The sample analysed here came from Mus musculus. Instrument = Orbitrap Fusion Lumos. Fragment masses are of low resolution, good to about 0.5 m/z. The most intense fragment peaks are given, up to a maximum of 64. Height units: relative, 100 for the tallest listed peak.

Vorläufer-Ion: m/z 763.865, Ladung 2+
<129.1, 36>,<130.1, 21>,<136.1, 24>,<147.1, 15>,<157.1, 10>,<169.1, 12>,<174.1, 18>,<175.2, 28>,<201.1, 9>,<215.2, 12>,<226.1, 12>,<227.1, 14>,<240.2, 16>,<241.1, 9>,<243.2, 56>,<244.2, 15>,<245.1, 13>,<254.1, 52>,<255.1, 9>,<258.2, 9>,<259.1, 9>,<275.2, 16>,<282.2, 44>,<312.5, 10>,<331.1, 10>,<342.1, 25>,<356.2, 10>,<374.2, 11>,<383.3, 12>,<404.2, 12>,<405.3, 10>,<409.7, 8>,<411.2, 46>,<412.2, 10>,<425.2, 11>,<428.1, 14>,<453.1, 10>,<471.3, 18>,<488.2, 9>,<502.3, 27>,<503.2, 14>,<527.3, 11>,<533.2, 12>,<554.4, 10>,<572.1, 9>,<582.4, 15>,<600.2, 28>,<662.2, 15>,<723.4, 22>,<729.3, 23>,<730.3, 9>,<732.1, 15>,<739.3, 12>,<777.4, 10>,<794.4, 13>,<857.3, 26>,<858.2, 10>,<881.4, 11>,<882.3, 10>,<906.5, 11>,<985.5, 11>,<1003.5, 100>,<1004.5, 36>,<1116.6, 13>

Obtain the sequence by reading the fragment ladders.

The neutral mass is 1525.715 Da for the 2+ precursor at m/z 763.865.

The y-ion series, read from the C-terminus, with a start of 19.018 (water plus a proton):
y1 147.1: +128.1 = K/Q
y2 275.2: +128.1 = K/Q
y3 404.2: +129.0 = E
y4 533.2: +129.0 = E
y5 662.2: +129.0 = E
y6 777.4: +115.2 = D
y7 906.5: +129.1 = E
y8 1003.5: +97.0 = P
y9 1116.6: +113.1 = L/I
The last y ion falls 410.1 short of MH+, which corresponds to a gap, not read here

Beginning at a proton (1.007), read the b ions from the N-terminus:
b2 169.1: +168.1 = possibly A + P (order not shown)
b3 282.2: +113.1 = L/I
b4 411.2: +129.0 = E

So far the sequence reads <168.1>LELPEDEEE(K/Q)(K/Q), with masses in place of the unread parts. Mass does not tell L from I, so L stands for either.

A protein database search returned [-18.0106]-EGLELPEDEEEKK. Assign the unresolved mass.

[-18.0106]-EG accounts for the 168.1 gap (calc. 168.053).
Its calculated mass is 1525.715 Da, and the precursor gives 1525.715.

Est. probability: 99%
Matched peaks:
y1-H2O 129.1
y1 147.1
b2 169.1
a3 254.1
y2-NH3 258.2
y2 275.2
b3 282.2
a4 383.3
y3 404.2
b4 411.2
b4 isotope 412.2
y8^2+ 502.3
y4 533.2
y5 662.2
y6 777.4
y7 906.5
y8-H2O 985.5
y8 1003.5
y8 isotope 1004.5
y9 1116.6